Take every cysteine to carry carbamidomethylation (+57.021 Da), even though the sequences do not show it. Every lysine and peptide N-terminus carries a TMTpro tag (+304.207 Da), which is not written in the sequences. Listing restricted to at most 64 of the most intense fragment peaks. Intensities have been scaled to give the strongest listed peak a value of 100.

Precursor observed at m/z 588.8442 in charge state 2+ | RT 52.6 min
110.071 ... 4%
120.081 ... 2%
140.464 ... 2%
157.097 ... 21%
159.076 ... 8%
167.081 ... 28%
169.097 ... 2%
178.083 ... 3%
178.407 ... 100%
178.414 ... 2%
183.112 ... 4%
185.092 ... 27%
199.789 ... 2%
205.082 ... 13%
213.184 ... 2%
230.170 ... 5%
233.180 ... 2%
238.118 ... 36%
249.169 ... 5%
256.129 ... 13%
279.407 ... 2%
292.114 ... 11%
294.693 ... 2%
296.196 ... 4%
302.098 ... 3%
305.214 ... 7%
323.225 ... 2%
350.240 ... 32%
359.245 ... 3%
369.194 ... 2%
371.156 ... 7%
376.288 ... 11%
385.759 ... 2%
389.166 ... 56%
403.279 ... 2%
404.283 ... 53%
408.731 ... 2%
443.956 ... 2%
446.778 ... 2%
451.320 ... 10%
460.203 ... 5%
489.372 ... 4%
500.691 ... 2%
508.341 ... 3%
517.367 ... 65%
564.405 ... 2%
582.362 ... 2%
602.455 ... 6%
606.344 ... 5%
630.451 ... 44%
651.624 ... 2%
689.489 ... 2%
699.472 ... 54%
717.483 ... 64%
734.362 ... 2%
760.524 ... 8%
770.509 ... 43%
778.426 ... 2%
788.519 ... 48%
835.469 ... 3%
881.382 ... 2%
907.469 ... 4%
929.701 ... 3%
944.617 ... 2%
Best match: VIISAPSAD (confidence 99%)
PTMs: only the fixed ones | Mass error: +1.4 ppm | Share of listed intensity explained: 73% | Bonds covered: 7 of 8 | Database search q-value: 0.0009 | Taxon: Homo sapiens | Measured neutral mass: 1175.674 Da | Specificity: one end was not made by the enzyme | Order not fixed by the main ion series: A8-D9
Peaks accounted for: y2 205.08; y3 292.11; y4 389.17; y5 460.20; b1 404.28; b2 517.37; b3 630.45; b4 717.48; b5 788.52; y4-H2O 371.16; b4-H2O 699.47; b5-H2O 770.51; a1 376.29; a2 489.37; a3 602.46; a4 689.49; a5 760.52; PS-CO internal 157.10; SA internal 159.08; PS-H2O internal 167.08; AP internal 169.10; PS internal 185.09; SAP-H2O internal 238.12; SAP internal 256.13; tag ion 305.21

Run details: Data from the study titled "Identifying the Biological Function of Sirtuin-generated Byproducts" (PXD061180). Organism: Homo sapiens. Proteins were digested with trypsin. Instrument: Orbitrap Fusion Lumos; fragmentation: HCD.